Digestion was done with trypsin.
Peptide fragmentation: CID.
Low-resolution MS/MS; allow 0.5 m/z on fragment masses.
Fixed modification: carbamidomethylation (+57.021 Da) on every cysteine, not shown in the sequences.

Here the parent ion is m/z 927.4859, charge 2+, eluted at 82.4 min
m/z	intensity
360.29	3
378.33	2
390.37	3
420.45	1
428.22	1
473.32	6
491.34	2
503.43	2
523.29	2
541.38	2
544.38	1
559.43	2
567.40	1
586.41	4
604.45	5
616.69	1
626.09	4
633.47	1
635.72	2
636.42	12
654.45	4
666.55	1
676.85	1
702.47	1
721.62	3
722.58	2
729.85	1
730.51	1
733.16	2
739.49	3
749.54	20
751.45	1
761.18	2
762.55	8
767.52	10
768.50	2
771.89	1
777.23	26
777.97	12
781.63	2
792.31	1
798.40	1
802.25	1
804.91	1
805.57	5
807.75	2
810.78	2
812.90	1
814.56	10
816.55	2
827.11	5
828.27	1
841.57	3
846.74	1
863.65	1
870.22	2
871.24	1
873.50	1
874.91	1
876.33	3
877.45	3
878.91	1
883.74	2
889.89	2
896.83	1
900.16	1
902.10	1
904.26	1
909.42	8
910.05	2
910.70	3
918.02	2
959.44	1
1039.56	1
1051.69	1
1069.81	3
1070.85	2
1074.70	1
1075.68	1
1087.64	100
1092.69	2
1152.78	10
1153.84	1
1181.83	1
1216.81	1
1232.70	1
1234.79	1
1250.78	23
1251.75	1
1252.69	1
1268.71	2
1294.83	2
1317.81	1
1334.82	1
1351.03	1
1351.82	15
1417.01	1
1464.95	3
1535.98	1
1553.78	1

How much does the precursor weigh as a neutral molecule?
The neutral mass is 1852.957 Da, from (m/z − 1.00728) × 2.

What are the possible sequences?
LIYLTYPNNPTGSTATK (confidence 99%)

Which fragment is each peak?
- y8, 762.55
- y11, 1087.64
- y12, 1250.78
- y12++, 626.09
- y13, 1351.82
- y14, 1464.95
- y14++, 733.16
- y15++, 814.56
- b3, 390.37
- b4, 503.43
- b5, 604.45
- b6, 767.52
- b9, 1092.69
- y15-H2O++, 805.57
- b5-H2O, 586.41
- b6-H2O, 749.54
- a6, 739.49
- b6 13C, 768.50
- y12 13C, 1251.75